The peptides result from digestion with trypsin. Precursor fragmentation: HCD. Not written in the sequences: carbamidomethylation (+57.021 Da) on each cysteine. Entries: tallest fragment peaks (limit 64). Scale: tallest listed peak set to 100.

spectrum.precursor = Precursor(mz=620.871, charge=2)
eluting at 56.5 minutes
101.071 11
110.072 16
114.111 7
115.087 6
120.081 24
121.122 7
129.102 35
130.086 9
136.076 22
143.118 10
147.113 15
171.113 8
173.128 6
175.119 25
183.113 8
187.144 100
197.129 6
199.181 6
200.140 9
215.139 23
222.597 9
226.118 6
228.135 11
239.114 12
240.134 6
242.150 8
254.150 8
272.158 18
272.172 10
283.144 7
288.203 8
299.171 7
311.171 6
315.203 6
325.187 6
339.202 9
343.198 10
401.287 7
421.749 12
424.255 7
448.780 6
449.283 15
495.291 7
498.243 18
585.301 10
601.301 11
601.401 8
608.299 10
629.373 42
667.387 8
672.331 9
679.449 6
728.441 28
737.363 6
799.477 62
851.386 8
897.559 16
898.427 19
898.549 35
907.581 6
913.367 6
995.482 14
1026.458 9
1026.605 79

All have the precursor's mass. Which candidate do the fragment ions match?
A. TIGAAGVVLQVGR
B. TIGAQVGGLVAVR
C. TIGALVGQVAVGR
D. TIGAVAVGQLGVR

D

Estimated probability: 0.99
Explained peaks: immonium Q at 101.071 | int. IG-CO at 143.118 | int. IG at 171.113 | y1 at 175.119 | a2 at 187.144 | b2-H2O at 197.129 | b2 at 215.139 | int. GAV at 228.135 | int. QL at 242.150 | b3-H2O at 254.150 | b3 at 272.158 | int. GQL at 299.171 | a4 at 315.203 | b4-H2O at 325.187 | b4 at 343.198 | b5-H2O at 424.255 | b6-H2O at 495.291 | y6 at 629.373 | y7 at 728.441 | y8 at 799.477 | y9 at 898.549 | y11 at 1026.605